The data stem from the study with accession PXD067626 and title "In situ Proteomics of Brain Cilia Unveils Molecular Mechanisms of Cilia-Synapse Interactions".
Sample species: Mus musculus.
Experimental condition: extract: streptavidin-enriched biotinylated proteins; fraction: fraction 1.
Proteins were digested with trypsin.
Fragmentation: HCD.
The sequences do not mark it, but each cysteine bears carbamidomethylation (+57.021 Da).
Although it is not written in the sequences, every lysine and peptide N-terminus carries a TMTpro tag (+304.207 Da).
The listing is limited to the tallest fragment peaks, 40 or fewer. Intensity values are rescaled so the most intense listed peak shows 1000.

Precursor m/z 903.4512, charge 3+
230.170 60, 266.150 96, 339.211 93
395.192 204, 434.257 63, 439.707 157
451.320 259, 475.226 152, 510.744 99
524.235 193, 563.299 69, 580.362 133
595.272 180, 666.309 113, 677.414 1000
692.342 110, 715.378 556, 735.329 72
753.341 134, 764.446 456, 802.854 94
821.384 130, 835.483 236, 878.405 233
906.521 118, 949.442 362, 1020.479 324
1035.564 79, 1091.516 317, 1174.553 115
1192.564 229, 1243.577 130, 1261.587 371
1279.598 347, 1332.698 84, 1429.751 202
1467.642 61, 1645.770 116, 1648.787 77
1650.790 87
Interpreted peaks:
m/z 266.150: PPA internal
m/z 339.211: y3 2+
m/z 395.192: PPAE internal
m/z 434.257: b1
m/z 451.320: y1
m/z 524.235: PPAEE internal
m/z 563.299: b2
m/z 580.362: y2
m/z 595.272: PPAEEA internal
m/z 677.414: y3
m/z 692.342: b3
m/z 715.378: y11 2+
m/z 764.446: y4
m/z 821.384: b4
m/z 835.483: y5
m/z 878.405: b5
m/z 906.521: y6
m/z 949.442: b6
m/z 1020.479: b7
m/z 1035.564: y7
m/z 1091.516: b8
m/z 1174.553: b9-H2O
m/z 1192.564: b9
m/z 1261.587: b10-H2O
m/z 1279.598: b10
m/z 1332.698: y10
m/z 1429.751: y11
Best hit: EEEEGAAATSPPAEEAASPEK
Estimated probability: 99%
Elemental formula: C102[13C]14H184N24[15N]4O45; Matched intensity: 83%; Bonds covered: 18 of 20; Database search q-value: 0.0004; Protein match: Neurofilament heavy polypeptide (Nefh, P19246); Protein positions: 491-511; Order not shown by the fragments: P12-E14